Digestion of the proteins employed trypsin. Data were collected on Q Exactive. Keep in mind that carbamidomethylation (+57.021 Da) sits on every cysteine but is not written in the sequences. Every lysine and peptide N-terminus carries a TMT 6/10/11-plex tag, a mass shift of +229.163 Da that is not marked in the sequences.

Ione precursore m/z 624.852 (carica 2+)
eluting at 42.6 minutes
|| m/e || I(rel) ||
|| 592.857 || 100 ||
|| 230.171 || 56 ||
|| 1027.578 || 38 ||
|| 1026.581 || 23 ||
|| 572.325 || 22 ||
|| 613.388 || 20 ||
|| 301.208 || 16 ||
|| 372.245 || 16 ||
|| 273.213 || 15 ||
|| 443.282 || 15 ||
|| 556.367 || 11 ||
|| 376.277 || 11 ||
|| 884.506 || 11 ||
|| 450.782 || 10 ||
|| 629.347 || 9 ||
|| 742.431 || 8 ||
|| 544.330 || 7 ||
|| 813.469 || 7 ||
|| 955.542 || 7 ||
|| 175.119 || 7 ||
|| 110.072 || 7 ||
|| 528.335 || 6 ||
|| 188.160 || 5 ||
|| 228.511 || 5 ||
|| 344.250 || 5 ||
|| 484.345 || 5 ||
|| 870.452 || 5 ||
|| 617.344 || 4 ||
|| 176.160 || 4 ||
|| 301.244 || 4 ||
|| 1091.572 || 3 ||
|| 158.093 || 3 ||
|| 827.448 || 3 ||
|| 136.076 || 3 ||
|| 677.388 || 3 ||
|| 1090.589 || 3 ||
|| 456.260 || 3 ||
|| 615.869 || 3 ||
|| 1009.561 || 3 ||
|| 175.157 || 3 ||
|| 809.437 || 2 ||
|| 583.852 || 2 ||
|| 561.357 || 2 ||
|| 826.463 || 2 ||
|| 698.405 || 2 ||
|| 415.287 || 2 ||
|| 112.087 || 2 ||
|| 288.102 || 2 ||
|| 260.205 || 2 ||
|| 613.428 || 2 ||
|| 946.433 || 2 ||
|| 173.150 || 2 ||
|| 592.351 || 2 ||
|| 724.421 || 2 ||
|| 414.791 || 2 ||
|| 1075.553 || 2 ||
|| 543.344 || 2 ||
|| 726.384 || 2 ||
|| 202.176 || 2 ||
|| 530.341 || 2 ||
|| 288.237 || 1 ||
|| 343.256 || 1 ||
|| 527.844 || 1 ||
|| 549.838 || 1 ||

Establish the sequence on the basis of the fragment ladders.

The precursor at m/z 624.852, charge 2+, has a neutral mass of 1247.689 Da.

From the N-terminus, the b series, with one proton (1.007) as its origin:
b1 301.208: +300.201 = A with the terminal +229.16
b2 372.245: +71.037 = A
b3 443.282: +71.037 = A
b4 572.325: +129.043 = E
b5 629.347: +57.022 = G
The whole peptide (MH+ - H2O) lies 601.34 above the last b ion, matching a gap of unknown composition

From these steps alone: AAAEG<601.34>.

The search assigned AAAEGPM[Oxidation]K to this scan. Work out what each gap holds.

Gap 601.34 -> PM[Oxidation]K[TMT6plex] (601.346)
The whole peptide comes to 1247.695 Da, against 1247.689 measured.

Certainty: 98%
Marked peaks:
| m/z | ion |
|---|---|
| 230.171 | tag ion |
| 273.213 | a1 |
| 301.208 | b1 |
| 344.250 | a2 |
| 372.245 | b2 |
| 376.277 | y1 |
| 415.287 | a3 |
| 443.282 | b3 |
| 544.330 | a4 |
| 556.367 | y3-CH4SO |
| 572.325 | b4 |
| 592.857 | p-CH4SO^2 |
| 613.388 | y4-CH4SO |
| 629.347 | b5 |
| 677.388 | y4 |
| 742.431 | y5-CH4SO |
| 809.437 | b7-CH4SO |
| 813.469 | y6-CH4SO |
| 884.506 | y7-CH4SO |